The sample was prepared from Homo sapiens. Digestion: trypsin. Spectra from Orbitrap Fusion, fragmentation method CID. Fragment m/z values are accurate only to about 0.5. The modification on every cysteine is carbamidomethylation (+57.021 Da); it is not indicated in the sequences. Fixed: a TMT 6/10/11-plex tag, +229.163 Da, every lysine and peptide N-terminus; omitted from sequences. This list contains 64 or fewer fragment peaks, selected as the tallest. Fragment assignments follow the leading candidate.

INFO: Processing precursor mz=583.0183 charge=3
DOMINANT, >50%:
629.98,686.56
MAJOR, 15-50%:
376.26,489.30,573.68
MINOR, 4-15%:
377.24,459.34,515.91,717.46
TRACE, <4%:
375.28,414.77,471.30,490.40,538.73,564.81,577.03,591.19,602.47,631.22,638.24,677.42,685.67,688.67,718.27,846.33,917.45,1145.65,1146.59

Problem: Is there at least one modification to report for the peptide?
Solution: The answer is no.

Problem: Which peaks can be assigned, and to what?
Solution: 376.26 is y1 | 489.30 is y2 | 602.47 is y3 | 717.46 is y4 | 377.24 is b1 | 917.45 is b7 | 515.91 is b8^2 | 1145.65 is b9 | 573.68 is b9^2 | 629.98 is b10^2 | 686.56 is b11^2 | 577.03 is prec-H2O^3 | 490.40 is y2 13C | 718.27 is y4 13C | 1146.59 is b9 13C

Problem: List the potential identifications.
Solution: FVDPSAALDLLK (confidence 99%)

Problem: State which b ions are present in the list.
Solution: b1, b7, b8, b9, b10 and b11.

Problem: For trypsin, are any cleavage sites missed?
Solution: The peptide contains none.